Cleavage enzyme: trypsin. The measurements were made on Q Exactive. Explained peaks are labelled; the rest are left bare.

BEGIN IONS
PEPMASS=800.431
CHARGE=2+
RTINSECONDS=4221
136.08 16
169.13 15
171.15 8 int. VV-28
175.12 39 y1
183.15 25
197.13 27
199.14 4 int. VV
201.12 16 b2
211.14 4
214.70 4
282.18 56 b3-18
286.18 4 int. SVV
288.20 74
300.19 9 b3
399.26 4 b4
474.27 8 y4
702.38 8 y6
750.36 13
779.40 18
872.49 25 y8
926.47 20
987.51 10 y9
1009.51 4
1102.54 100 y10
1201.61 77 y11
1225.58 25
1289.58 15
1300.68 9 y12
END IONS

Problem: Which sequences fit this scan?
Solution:
1) ISVVVDDAVLDEAVR - 0.90
2) LSVVVDDAVLDEAVR - 0.10